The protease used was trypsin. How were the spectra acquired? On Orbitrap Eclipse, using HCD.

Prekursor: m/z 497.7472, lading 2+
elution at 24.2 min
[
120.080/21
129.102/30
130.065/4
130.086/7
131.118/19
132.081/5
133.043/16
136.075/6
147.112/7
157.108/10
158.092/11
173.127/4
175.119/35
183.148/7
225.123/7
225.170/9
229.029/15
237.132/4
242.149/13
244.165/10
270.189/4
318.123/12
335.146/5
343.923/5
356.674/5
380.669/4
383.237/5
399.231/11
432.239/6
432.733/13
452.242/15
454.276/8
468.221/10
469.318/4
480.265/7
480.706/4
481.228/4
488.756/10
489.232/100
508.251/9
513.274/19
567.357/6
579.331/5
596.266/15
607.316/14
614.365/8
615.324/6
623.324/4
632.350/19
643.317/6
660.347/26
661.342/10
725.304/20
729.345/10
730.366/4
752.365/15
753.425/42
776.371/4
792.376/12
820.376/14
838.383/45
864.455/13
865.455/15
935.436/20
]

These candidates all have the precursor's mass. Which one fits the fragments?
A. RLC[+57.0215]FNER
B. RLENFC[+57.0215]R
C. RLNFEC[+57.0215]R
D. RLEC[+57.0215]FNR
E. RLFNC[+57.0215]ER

The peptide is RLENFC[+57.0215]R (B). In terms of matched b and y ions, the counts are 5 for A, 10 for B, 7 for C, 7 for D and 5 for E.

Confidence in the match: 0.99
Peaks accounted for:
Imm-F	120.080
Imm-C(cam)	133.043
y1-H2O	157.108
y1-NH3	158.092
y1	175.119
b2	270.189
y2-NH3	318.123
y2	335.146
b3	399.231
p-NH3(2+)	489.232
b4	513.274
y4	596.266
a5	632.350
b5-NH3	643.317
b5	660.347
y5	725.304
a6	792.376
b6	820.376
y6	838.383
Likely also present: LQGEIAHVK (2+, m/z 497.79): y1 147.112, b2 242.149, y3 383.237, y4 454.276, y5 567.357, y7 753.425